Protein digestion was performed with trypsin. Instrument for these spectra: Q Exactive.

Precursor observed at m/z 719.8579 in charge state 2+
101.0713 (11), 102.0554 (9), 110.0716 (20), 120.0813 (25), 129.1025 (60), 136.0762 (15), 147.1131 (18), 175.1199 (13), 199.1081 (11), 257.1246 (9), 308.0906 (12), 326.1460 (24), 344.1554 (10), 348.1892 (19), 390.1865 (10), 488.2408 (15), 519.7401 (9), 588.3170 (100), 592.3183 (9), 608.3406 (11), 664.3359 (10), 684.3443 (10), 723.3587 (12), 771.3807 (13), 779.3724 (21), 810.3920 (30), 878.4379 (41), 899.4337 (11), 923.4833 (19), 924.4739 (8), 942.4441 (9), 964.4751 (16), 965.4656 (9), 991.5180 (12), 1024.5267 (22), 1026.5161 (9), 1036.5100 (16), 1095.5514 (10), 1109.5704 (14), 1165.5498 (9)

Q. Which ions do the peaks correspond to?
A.
  810.39 y8
  120.08 immonium F
  326.15 b5-18
  1024.53 y10
  923.48 y9
  175.12 y1
  723.36 y7
  101.07 a2
  344.16 b5
  1095.55 y11
  684.34 y15(2+)
  592.32 y6
  257.12 b4
  1165.55 y12-17

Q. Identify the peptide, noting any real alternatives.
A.
- AGAGSATLSMAFAGAR, 0.99

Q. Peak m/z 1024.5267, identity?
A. m/z 1024.5267 is assigned as y10, that is, the last 10 residues (TLSMAFAGAR), charge 1+.

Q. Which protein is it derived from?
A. Malate dehydrogenase, mitochondrial (8028863, B7PH44, Ixodes scapularis), residues 246 to 261; the same sequence is also encoded elsewhere (other genes: 1).

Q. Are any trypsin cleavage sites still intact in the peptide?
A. None.